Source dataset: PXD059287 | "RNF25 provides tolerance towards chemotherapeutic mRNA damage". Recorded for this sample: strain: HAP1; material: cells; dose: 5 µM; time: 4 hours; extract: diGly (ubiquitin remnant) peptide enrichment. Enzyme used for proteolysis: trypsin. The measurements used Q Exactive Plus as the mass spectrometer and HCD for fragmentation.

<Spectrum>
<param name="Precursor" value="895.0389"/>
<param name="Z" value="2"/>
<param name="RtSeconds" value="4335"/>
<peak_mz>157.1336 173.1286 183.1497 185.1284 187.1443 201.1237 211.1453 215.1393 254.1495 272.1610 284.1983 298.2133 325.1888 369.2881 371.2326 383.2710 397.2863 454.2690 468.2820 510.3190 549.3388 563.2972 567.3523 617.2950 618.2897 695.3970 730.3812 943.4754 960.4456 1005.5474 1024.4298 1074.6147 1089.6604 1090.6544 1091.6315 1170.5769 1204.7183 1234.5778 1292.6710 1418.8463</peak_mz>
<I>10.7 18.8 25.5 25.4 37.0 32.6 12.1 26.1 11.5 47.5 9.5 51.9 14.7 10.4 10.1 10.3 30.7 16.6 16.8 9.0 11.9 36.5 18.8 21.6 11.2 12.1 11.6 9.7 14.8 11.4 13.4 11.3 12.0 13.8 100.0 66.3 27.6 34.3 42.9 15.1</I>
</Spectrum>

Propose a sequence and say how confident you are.
TVAVTIIPSIVNANQIK(+8), probability 99%

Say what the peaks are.
510.3190 y4, 695.3970 y6, 1091.6315 y10, 1204.7183 y11, 1418.8463 y13, 201.1237 b2, 272.1610 b3, 371.2326 b4, 1074.6147 y10-NH3, 254.1495 b3-H2O, 567.3523 b6-H2O, 173.1286 a2

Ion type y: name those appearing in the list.
y4, y6, y10, y11 and y13.

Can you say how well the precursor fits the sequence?
From the calculated m/z, 895.0373, an error of +1.8 ppm follows.

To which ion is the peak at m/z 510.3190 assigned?
At m/z 510.3190 the ion is y4, which denotes the last 4 residues (NQIK), charge 1+.

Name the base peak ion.
m/z 1091.6315, ion y10, the last 10 residues (PSIVNANQIK), charge 1+.